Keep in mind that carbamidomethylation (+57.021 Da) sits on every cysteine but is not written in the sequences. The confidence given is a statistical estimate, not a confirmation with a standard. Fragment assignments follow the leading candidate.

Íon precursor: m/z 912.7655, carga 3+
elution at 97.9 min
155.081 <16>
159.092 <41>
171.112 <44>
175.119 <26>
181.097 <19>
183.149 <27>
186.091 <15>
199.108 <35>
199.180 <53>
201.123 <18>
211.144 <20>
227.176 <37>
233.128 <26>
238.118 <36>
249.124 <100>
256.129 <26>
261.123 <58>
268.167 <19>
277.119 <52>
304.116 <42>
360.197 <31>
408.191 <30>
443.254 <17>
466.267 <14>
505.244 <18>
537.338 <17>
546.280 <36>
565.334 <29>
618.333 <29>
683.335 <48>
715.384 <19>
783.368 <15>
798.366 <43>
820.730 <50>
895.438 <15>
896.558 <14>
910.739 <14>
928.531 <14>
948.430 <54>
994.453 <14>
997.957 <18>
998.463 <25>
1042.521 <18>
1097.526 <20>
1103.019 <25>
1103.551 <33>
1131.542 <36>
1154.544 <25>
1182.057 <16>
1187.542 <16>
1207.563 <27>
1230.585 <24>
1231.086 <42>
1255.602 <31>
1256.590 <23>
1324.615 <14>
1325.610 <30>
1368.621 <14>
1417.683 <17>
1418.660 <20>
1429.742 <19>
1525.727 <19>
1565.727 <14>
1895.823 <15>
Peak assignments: y(1) at 175.12, y(3) at 360.20, y(4) at 546.28, y(5) at 683.34, y(6) at 798.37, y(8) at 1097.53, y(9) at 1154.54, y(10) at 1255.60, y(11) at 1418.66, y(12) at 1565.73, y(12)++ at 783.37, y(15) at 1895.82, y(15)++ at 948.43, y(16)++ at 997.96, y(18)++ at 1103.02, y(19)++ at 1131.54, y(20)++ at 1182.06, y(21)++ at 1230.59, y(21)+++ at 820.73, b(2) at 277.12, b(10) at 1042.52, a(2) at 249.12, GP internal at 155.08, PT-CO internal at 171.11, PT-H2O internal at 181.10, PL-CO internal at 183.15, PT internal at 199.11, PL internal at 211.14, PTG-H2O internal at 238.12, PTG internal at 256.13, GPL internal at 268.17, PTGPL internal at 466.27, PTGPLV internal at 565.33, W immonium at 159.09, y(16)++ iso1 at 998.46, y(21)++ iso1 at 1231.09
Potential peptides:
  FEPTGPLVNSEFYTGWLDHWGQR (almost certain, 99%)
Cleavages seen: 17 of 22 | Species: Bos taurus | Precursor neutral mass: 2735.275 Da | Stretches of unproven order: F1-E2, P6-L7, N9-S10, W16-L17, G21-Q22

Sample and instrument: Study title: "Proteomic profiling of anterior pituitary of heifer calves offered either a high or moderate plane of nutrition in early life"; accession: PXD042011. The analysed material came from Bos taurus. Sample details: material: anterior pituitary; time: 21 weeks of age. Protein cleavage by trypsin. Mass spectrometer Q Exactive HF, fragmentation HCD.